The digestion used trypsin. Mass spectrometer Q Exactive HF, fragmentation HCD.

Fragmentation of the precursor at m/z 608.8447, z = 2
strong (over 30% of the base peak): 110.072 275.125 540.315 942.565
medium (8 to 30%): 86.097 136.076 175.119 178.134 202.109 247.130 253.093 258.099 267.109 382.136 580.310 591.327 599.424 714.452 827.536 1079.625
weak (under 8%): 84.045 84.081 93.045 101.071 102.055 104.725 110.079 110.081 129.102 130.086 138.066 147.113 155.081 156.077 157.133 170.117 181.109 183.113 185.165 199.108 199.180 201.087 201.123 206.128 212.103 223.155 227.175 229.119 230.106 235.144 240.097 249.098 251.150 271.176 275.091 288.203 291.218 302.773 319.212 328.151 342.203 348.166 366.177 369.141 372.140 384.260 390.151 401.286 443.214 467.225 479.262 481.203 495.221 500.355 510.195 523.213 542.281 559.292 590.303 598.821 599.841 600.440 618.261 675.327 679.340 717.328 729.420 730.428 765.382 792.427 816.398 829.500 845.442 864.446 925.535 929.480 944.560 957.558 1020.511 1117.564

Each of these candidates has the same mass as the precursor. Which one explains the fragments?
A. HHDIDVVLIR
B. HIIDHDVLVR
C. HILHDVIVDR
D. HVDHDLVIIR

Option A: HHDIDVVLIR.

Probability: 99%
Assigned peaks: 110.072 imm. H | 942.565 y8 | 275.125 b2 | 540.315 y9²⁺ | 827.536 y7 | 599.424 y5 | 175.119 y1 | 253.093 internal-HD | 86.097 imm. L/I | 1079.625 y9 | 714.452 y6 | 247.130 a2 | 372.140 b3-H2O | 599.841 parent-H2O²⁺ | 500.355 y4 | 288.203 y2 | 401.286 y3 | 201.123 internal-DI-CO | 925.535 y8-NH3 | 618.261 b5 | 199.180 internal-LI-CO | 481.203 internal-HDID | 271.176 y2-NH3 | 366.177 internal-HDI | 227.175 internal-LI | 443.214 internal-DIDV | 717.328 b6 | 816.398 b7 | 390.151 b3 | 929.480 b8 | 384.260 y3-NH3 | 229.119 internal-DI